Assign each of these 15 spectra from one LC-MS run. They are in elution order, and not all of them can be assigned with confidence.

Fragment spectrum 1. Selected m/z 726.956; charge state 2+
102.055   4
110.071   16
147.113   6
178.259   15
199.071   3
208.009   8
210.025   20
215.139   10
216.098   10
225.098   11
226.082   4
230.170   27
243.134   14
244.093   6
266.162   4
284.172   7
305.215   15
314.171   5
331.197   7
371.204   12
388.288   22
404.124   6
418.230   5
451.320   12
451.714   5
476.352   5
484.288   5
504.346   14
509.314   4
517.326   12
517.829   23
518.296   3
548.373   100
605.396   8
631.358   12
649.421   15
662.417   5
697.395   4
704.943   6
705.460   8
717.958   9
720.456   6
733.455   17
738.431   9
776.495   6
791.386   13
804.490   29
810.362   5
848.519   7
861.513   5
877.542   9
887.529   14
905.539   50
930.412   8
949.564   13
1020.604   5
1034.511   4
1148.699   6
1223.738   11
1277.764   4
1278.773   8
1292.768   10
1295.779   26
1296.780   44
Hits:
#1 K[+304.2071]ATGAATPK[+304.2071] - fairly high, 85%
#2 [+304.2071]-KATGAATPK[+304.2071] - very low, 10%
Too few site-determining ions to place the modification firmly.
Assignments for the first candidate:
| m/z | ion |
|---|---|
| 305.215 | cleaved tag |
| 451.320 | y1 |
| 476.352 | a2 |
| 504.346 | b2 |
| 548.373 | y2 |
| 605.396 | b3 |
| 649.421 | y3 |
| 662.417 | b4 |
| 705.460 | a5 |
| 717.958 | parent-H2O^2+ |
| 720.456 | y4 |
| 733.455 | b5 |
| 776.495 | a6 |
| 804.490 | b6 |
| 848.519 | y6 |
| 877.542 | a7 |
| 887.529 | b7-H2O |
| 905.539 | b7 |
| 949.564 | y7 |
| 1020.604 | y8 |

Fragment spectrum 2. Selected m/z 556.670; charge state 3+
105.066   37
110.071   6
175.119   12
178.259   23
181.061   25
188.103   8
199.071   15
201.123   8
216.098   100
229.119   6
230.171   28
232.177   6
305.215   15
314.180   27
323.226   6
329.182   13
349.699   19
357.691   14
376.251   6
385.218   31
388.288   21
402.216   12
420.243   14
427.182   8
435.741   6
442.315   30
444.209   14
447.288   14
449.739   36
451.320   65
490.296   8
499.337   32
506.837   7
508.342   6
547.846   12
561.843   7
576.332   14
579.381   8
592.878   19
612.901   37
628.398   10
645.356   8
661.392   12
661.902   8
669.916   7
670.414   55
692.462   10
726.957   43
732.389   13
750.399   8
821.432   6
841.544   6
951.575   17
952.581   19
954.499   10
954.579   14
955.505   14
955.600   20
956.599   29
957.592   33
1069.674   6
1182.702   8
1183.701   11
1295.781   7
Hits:
#1 SQLDINNK[+304.2071]K[+304.2071] - high, 99%
Assignments:
| m/z | ion |
|---|---|
| 188.103 | a2 |
| 199.071 | b2-NH3 |
| 216.098 | b2 |
| 305.215 | cleaved tag |
| 329.182 | b3 |
| 427.182 | b4-NH3 |
| 442.315 | y2^2+ |
| 444.209 | b4 |
| 451.320 | y1 |
| 499.337 | y3^2+ |
| 547.846 | y4-NH3^2+ |
| 612.901 | y5^2+ |
| 661.392 | internal NNK[+304.2071] |
| 661.902 | y6-NH3^2+ |
| 670.414 | y6^2+ |
| 726.957 | y7^2+ |

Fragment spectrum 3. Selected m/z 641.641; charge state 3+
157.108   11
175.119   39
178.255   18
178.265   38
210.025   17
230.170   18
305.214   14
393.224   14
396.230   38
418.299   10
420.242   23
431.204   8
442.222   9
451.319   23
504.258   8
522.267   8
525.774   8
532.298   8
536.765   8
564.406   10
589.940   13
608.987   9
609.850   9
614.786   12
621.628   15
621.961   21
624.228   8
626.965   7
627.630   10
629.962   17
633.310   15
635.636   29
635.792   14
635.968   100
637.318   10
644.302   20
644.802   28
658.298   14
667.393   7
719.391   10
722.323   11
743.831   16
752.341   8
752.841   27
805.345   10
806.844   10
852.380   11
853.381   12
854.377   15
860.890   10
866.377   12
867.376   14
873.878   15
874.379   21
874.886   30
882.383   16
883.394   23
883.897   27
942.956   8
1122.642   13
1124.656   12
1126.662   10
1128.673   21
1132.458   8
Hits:
#1 [+304.2071]-DTDSEEEIREAFR and a sodium ion in place of a proton (+21.982 Da), position not fixed by the fragments - fairly high, 90%
Assignments:
| m/z | ion |
|---|---|
| 157.108 | y1-H2O |
| 175.119 | y1 |
| 305.214 | cleaved tag |
| 393.224 | y3 |
| 396.230 | y6^2+ |
| 420.242 | b1 |
| 504.258 | y4-H2O |
| 522.267 | y4 |
| 633.310 | y10^2+ |
| 635.636 | parent-H2O^3+ |
| 635.968 | parent-NH3^3+ |
| 658.298 | b3 |
| 743.831 | y12-NH3^2+ |
| 752.341 | y12^2+ |
| 874.379 | b5 |
| 1132.458 | b7 |

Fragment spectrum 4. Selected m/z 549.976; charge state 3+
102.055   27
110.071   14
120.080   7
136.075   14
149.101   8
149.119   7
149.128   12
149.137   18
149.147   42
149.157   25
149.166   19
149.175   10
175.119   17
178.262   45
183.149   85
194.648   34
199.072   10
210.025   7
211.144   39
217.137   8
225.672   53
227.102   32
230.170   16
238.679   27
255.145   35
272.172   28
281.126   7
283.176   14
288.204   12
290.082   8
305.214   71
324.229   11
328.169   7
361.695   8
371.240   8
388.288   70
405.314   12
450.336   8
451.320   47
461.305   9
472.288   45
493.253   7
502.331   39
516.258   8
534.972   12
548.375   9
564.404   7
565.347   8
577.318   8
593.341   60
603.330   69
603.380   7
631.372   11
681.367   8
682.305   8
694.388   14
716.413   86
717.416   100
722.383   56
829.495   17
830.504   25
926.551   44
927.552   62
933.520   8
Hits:
#1 K[+304.2071]C[+57.0215]EPIIMTVPR - fairly high, 90%
Assignments:
| m/z | ion |
|---|---|
| 102.055 | E immonium |
| 175.119 | y1 |
| 255.145 | y2-NH3 |
| 272.172 | y2 |
| 305.214 | cleaved tag |
| 324.229 | internal PII |
| 361.695 | b3^2+ |
| 371.240 | y3 |
| 405.314 | a1 |
| 472.288 | y4 |
| 565.347 | a2 |
| 593.341 | b2 |
| 603.330 | y5 |
| 694.388 | a3 |
| 716.413 | y6 |
| 722.383 | b3 |
| 829.495 | y7 |
| 926.551 | y8 |

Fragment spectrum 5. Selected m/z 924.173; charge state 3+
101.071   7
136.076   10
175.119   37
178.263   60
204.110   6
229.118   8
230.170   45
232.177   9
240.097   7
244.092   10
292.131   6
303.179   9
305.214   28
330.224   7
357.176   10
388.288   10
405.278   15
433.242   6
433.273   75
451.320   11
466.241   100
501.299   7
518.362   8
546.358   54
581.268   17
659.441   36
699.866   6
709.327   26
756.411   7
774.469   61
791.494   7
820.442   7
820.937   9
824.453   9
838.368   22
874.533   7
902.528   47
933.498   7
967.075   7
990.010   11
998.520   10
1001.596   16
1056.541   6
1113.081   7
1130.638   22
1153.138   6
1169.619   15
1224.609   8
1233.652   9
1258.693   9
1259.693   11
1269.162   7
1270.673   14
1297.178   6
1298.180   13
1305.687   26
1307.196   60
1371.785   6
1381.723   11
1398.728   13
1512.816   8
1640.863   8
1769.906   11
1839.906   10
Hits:
#1 [+304.2071]-QLLDQVEQ[+0.9840]IQK[+304.2071]EQDYQR - medium, 70%
#2 [+304.2071]-QLLDQVEQIQK[+304.2071]EQDYQR picked at isotope +1 - very low, 25%
The extra dalton could be deamidation or an isotope peak.
Assignments for the first candidate:
| m/z | ion |
|---|---|
| 101.071 | Q immonium |
| 136.076 | Y immonium |
| 175.119 | y1 |
| 229.118 | internal LD |
| 244.092 | internal DQ |
| 292.131 | internal YQ |
| 303.179 | y2 |
| 305.214 | cleaved tag |
| 357.176 | internal LDQ |
| 405.278 | a1 |
| 433.273 | b1 |
| 466.241 | y3 |
| 518.362 | a2 |
| 546.358 | b2 |
| 581.268 | y4 |
| 659.441 | b3 |
| 699.866 | y8^2+ |
| 709.327 | y5 |
| 756.411 | y9^2+ |
| 774.469 | b4 |
| 820.937 | y10^2+ |
| 838.368 | y6 |
| 874.533 | a5 |
| 902.528 | b5 |
| 967.075 | b11^2+ |
| 990.010 | y13-H2O^2+ |
| 1001.596 | b6 |
| 1056.541 | y14^2+ |
| 1113.081 | y15^2+ |
| 1130.638 | b7 |
| 1153.138 | b14^2+ |
| 1169.619 | y16^2+ |
| 1259.693 | b8 |
| 1270.673 | y7 |
| 1381.723 | y8-NH3 |
| 1398.728 | y8 |
| 1640.863 | y10 |
| 1769.906 | y11 |

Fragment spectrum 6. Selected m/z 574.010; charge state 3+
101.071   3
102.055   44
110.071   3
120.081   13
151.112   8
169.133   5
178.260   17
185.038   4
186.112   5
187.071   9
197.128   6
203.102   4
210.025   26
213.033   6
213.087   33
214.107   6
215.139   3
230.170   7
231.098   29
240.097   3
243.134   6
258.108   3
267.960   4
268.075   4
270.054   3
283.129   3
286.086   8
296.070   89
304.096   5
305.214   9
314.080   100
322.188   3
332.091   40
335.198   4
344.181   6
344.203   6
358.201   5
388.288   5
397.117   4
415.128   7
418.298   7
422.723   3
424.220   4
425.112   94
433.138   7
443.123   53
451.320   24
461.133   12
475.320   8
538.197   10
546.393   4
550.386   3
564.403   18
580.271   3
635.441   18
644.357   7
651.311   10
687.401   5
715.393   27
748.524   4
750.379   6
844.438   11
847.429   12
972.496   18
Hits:
#1 [+304.2071]-LD[-18.0106]EAEQLALK[+304.2071] - very low, 15%
#2 [+304.2071]-LD[-18.0106]EAEQIALK[+304.2071] - very low, 15%
#3 [+304.2071]-LDE[-18.0106]AEQLALK[+304.2071] - very low, 10%
Assignments for the first candidate:
| m/z | ion |
|---|---|
| 101.071 | Q immonium |
| 102.055 | E immonium |
| 305.214 | cleaved tag |
| 418.298 | b1 |
| 451.320 | y1 |
| 546.393 | y2-H2O |
| 564.403 | y2 |
| 635.441 | y3 |
| 644.357 | b3 |
| 687.401 | a4 |
| 715.393 | b4 |
| 748.524 | y4 |
| 844.438 | b5 |
| 972.496 | b6 |

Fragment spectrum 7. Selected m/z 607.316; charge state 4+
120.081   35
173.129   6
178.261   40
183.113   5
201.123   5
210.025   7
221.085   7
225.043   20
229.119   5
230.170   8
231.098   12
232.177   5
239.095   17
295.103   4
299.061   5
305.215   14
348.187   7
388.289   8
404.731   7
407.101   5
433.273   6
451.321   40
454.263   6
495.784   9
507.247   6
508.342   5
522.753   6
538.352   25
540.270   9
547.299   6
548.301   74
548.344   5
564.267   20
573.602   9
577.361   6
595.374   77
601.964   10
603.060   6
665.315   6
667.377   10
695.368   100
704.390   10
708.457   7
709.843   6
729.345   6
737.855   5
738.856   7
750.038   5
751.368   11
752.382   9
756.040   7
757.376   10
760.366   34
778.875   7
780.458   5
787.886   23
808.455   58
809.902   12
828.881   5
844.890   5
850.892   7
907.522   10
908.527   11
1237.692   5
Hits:
#1 [+304.2071]-GADFLVTEVENGGSLGSK[+304.2071] with a calcium ion in place of two protons (+37.947 Da) (unlocalised) - fairly high, 90%
Assignments:
| m/z | ion |
|---|---|
| 120.081 | F immonium |
| 173.129 | internal VT-CO |
| 183.113 | internal VT-H2O |
| 201.123 | internal VT |
| 229.119 | internal VE |
| 305.215 | cleaved tag |
| 433.273 | b2 |
| 451.321 | y1 |
| 538.352 | y2 |
| 548.301 | b3 |
| 577.361 | y3-H2O |
| 595.374 | y3 |
| 603.060 | parent-NH3^4+ |
| 667.377 | a4 |
| 695.368 | b4 |
| 708.457 | y4 |
| 709.843 | y11^2+ |
| 751.368 | y12-H2O^2+ |
| 760.366 | y12^2+ |
| 780.458 | a5 |
| 808.455 | b5 |
| 809.902 | y13^2+ |
| 907.522 | b6 |
| 908.527 | b6 iso1 |

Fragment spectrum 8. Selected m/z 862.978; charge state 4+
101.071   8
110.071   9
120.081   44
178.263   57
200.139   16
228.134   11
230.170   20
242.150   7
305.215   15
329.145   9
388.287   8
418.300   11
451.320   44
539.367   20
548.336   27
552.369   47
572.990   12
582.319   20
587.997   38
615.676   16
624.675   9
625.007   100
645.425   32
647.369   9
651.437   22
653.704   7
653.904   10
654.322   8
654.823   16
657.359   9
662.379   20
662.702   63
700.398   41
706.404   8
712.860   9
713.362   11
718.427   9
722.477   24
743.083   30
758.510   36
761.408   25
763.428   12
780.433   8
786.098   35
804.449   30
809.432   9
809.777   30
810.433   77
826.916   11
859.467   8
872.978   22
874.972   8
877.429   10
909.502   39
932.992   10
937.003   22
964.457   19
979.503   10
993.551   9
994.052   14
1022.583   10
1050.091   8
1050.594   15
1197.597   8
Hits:
#1 [+304.2071]-NNIDK[+304.2071]LEGDHQLIQEALVFDN[-17.0265]K[+304.2071] - medium, 75%
Assignments:
| m/z | ion |
|---|---|
| 101.071 | Q immonium |
| 110.071 | H immonium |
| 120.081 | F immonium |
| 200.139 | internal NI-CO |
| 228.134 | internal NI |
| 242.150 | internal QL |
| 305.215 | cleaved tag |
| 329.145 | internal QEA |
| 451.320 | y1 |
| 548.336 | y2 |
| 582.319 | b10^3+ |
| 625.007 | b11^3+ |
| 653.904 | b6^2+ |
| 662.702 | b12^3+ |
| 700.398 | b13^3+ |
| 718.427 | b7^2+ |
| 743.083 | b14^3+ |
| 761.408 | b4 |
| 780.433 | y11-NH3^2+ |
| 786.098 | b15^3+ |
| 804.449 | b9^2+ |
| 809.777 | b16^3+ |
| 810.433 | y4 |
| 872.978 | b10^2+ |
| 909.502 | y5 |
| 937.003 | b11^2+ |
| 993.551 | b12^2+ |
| 994.052 | b12^2+ iso1 |
| 1022.583 | y6 |
| 1050.091 | b13^2+ |
| 1050.594 | b13^2+ iso1 |

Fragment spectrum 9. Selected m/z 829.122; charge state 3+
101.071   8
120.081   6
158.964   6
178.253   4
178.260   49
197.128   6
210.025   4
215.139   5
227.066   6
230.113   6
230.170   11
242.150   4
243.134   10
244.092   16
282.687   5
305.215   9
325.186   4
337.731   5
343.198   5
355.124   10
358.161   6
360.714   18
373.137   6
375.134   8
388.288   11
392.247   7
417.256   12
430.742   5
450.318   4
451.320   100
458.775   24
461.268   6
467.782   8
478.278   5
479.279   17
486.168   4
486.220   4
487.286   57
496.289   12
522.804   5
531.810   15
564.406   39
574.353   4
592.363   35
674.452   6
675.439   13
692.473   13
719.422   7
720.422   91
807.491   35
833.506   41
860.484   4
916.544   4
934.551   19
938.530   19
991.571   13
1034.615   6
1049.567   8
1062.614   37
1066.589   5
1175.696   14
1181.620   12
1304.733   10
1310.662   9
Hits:
#1 [+304.2071]-SSIQITGALEDQMN[+0.9840]QLK[+304.2071] - high, 99%
Assignments:
| m/z | ion |
|---|---|
| 101.071 | Q immonium |
| 197.128 | internal IT-H2O |
| 215.139 | internal IT |
| 230.113 | internal TGA |
| 242.150 | internal IQ |
| 243.134 | internal LE |
| 244.092 | internal DQ |
| 305.215 | cleaved tag |
| 325.186 | internal QIT-H2O |
| 343.198 | internal QIT |
| 355.124 | internal EDQ-H2O |
| 358.161 | internal LED |
| 373.137 | internal EDQ |
| 375.134 | internal DQM |
| 392.247 | b1 |
| 451.320 | y1 |
| 461.268 | b2-H2O |
| 479.279 | b2 |
| 486.220 | internal LEDQ |
| 564.406 | y2 |
| 574.353 | b3-H2O |
| 592.363 | b3 |
| 674.452 | y3-H2O |
| 675.439 | y3-NH3 |
| 720.422 | b4 |
| 807.491 | y4 |
| 833.506 | b5 |
| 916.544 | b6-H2O |
| 934.551 | b6 |
| 938.530 | y5 |
| 991.571 | b7 |
| 1034.615 | a8 |
| 1049.567 | y6-NH3 |
| 1062.614 | b8 |
| 1066.589 | y6 |
| 1175.696 | b9 |
| 1181.620 | y7 |
| 1304.733 | b10 |
| 1310.662 | y8 |

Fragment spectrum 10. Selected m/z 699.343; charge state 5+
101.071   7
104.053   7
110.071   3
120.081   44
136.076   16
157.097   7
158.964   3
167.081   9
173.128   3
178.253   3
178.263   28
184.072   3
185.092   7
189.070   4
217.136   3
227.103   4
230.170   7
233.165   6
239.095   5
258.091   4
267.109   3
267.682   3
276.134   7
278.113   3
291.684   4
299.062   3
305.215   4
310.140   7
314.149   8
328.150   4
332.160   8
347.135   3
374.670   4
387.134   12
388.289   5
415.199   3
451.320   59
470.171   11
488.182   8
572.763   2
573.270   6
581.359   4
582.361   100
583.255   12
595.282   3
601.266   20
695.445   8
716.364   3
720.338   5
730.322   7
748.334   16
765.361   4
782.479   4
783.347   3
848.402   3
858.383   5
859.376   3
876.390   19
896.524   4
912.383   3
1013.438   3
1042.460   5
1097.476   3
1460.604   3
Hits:
#1 C[+57.0215]PETLFQPSFIGMESAGIHETTYNSIMK[+304.2071] - fairly high, 90%
Assignments:
| m/z | ion |
|---|---|
| 101.071 | Q immonium |
| 104.053 | M immonium |
| 110.071 | H immonium |
| 120.081 | F immonium |
| 136.076 | Y immonium |
| 157.097 | internal PS-CO |
| 167.081 | internal PS-H2O |
| 185.092 | internal PS |
| 189.070 | internal GM |
| 227.103 | internal PE |
| 258.091 | b2 |
| 267.109 | internal HE |
| 276.134 | internal FQ |
| 278.113 | internal YN |
| 291.684 | y2^2+ |
| 305.215 | cleaved tag |
| 310.140 | internal PET-H2O |
| 314.149 | internal PSF-H2O |
| 328.150 | internal PET |
| 332.160 | internal PSF |
| 387.134 | b3 |
| 451.320 | y1 |
| 470.171 | b4-H2O |
| 488.182 | b4 |
| 573.270 | a5 |
| 582.361 | y2 |
| 583.255 | b5-H2O |
| 601.266 | b5 |
| 695.445 | y3 |
| 716.364 | internal PETLFQ |
| 720.338 | a6 |
| 730.322 | b6-H2O |
| 748.334 | b6 |
| 782.479 | y4 |
| 848.402 | a7 |
| 858.383 | b7-H2O |
| 876.390 | b7 |
| 896.524 | y5 |
| 1042.460 | b9-H2O |

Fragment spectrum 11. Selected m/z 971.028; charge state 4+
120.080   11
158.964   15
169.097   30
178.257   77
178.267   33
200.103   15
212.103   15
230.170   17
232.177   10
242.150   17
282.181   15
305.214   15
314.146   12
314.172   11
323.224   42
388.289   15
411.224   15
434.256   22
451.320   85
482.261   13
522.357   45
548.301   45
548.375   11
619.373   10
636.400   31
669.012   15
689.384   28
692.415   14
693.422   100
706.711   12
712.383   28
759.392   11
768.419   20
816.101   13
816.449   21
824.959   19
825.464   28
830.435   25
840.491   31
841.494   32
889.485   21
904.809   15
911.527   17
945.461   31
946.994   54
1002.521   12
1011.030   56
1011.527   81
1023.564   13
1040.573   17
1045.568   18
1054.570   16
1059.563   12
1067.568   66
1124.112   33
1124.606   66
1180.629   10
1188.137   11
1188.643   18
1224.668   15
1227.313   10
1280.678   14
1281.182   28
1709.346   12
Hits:
#1 [+304.2071]-ENPNAN[+0.9840]K[+304.2071]GTLEDQIIQANPALEAFGNAK[+304.2071] - high, 98%
Assignments:
| m/z | ion |
|---|---|
| 120.080 | F immonium |
| 169.097 | internal PA |
| 200.103 | internal QA |
| 212.103 | internal NP |
| 242.150 | internal QI |
| 282.181 | internal PAL |
| 305.214 | cleaved tag |
| 314.146 | internal QAN |
| 314.172 | internal ALE |
| 411.224 | internal PALE |
| 434.256 | b1 |
| 451.320 | y1 |
| 482.261 | internal PALEA |
| 522.357 | y2 |
| 548.301 | b2 |
| 619.373 | y3-NH3 |
| 636.400 | y3 |
| 689.384 | b7^2+ |
| 693.422 | y4 |
| 759.392 | b4 |
| 768.419 | b9^2+ |
| 816.449 | b10-NH3^2+ |
| 824.959 | b10^2+ |
| 825.464 | b10^2+ iso1 |
| 830.435 | b5 |
| 840.491 | y5 |
| 841.494 | y5 iso1 |
| 889.485 | b11^2+ |
| 911.527 | y6 |
| 945.461 | b6 |
| 946.994 | b12^2+ |
| 1002.521 | b13-NH3^2+ |
| 1011.030 | b13^2+ |
| 1011.527 | b13^2+ iso1 |
| 1040.573 | y7 |
| 1067.568 | b14^2+ |
| 1124.112 | b15^2+ |
| 1124.606 | b15^2+ iso1 |
| 1188.137 | b16^2+ |
| 1188.643 | b16^2+ iso1 |
| 1280.678 | b18^2+ |
| 1281.182 | b18^2+ iso1 |

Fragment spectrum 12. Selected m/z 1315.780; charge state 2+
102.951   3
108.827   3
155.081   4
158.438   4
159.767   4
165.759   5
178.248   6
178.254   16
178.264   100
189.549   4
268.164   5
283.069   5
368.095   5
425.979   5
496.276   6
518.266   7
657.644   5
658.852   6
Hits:
#1 PGIVELPTLEELK[+304.2071]VEEVK[+304.2071] - low, 60%
Assignments:
| m/z | ion |
|---|---|
| 155.081 | b2 |
| 268.164 | b3 |
| 496.276 | b5 |

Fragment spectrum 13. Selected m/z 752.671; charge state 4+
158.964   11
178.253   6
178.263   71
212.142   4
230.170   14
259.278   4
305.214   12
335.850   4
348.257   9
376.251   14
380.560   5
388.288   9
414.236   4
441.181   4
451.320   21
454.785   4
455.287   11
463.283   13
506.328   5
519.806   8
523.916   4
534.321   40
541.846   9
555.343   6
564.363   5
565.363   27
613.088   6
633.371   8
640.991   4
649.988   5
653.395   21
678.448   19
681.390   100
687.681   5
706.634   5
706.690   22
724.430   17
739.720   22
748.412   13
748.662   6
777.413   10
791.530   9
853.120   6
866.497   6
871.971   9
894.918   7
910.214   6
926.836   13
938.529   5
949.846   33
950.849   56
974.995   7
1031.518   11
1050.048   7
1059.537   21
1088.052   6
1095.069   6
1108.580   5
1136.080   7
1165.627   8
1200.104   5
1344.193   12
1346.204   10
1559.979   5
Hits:
#1 [+304.2071]-K[+304.2071]GDEVQC[+57.0215]EIEELGVIINK[+304.2071] with a sodium ion in place of a proton (+21.982 Da); the site is not settled - fairly high, 90%
Assignments:
| m/z | ion |
|---|---|
| 305.214 | cleaved tag |
| 451.320 | y1 |
| 455.287 | b3^2+ |
| 519.806 | b4^2+ |
| 565.363 | y2 |
| 633.371 | b6^2+ |
| 678.448 | y3 |
| 748.412 | parent-NH3^4+ |
| 748.662 | parent-NH3^4+ iso1 |
| 791.530 | y4 |
| 871.971 | y12^2+ |
| 1050.048 | y15^2+ |
| 1059.537 | b13^2+ |
| 1136.080 | y17^2+ |

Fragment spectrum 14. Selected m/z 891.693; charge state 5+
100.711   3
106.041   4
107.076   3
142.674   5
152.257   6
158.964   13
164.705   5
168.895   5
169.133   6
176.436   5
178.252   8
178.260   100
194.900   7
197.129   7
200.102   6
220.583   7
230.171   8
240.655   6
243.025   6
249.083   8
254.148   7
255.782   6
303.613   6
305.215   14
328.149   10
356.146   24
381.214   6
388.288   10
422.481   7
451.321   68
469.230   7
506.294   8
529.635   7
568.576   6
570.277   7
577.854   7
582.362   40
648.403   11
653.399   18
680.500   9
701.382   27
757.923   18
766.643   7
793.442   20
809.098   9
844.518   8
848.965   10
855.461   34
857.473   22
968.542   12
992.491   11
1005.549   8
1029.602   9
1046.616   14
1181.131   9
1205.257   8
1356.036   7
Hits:
#1 QSK[+304.2071]PVTTPEEIAQVATISANGDK[+304.2071]DIGNIISDAMK[+304.2071] - fairly high, 90%
Assignments:
| m/z | ion |
|---|---|
| 169.133 | internal PV-CO |
| 197.129 | internal PV |
| 200.102 | internal AQ |
| 305.215 | cleaved tag |
| 328.149 | internal TPE |
| 356.146 | internal PEE |
| 451.321 | y1 |
| 469.230 | internal PEEI |
| 582.362 | y2 |
| 648.403 | b3 |
| 653.399 | y3 |
| 701.382 | b10^2+ |
| 757.923 | b11^2+ |
| 793.442 | b12^2+ |
| 844.518 | b5 |
| 848.965 | b13-NH3^2+ |
| 855.461 | y5 |
| 857.473 | b13^2+ |
| 968.542 | y6 |
| 1046.616 | b7 |

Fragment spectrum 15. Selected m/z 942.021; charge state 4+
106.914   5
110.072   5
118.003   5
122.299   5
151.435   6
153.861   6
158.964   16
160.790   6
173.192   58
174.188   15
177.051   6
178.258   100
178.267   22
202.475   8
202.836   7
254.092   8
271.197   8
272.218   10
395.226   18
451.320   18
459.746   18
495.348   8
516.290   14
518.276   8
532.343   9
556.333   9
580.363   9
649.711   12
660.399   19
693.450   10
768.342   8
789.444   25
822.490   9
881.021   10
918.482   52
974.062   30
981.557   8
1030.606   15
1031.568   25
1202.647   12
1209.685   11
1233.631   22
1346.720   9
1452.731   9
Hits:
#1 [+304.2071]-NLEQEIADLTEQIAENGK[+304.2071]SIHELEK[+304.2071] picked at isotope +1 - fairly high, 85%
Assignments:
| m/z | ion |
|---|---|
| 110.072 | H immonium |
| 451.320 | y1 |
| 532.343 | b2 |
| 580.363 | y2 |
| 693.450 | y3 |
| 789.444 | b4 |
| 822.490 | y4 |
| 918.482 | b5 |
| 1031.568 | b6 |
| 1346.720 | b19^2+ |

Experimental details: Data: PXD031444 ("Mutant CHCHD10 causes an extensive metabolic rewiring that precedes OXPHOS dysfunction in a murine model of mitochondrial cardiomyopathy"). Source organism: Mus musculus. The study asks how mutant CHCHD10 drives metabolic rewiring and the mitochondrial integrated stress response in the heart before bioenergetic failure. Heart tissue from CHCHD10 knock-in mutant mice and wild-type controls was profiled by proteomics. Conditions of this sample: material: heart. Proteins were proteolysed with trypsin. Which instrument and fragmentation? Orbitrap Fusion Lumos and HCD.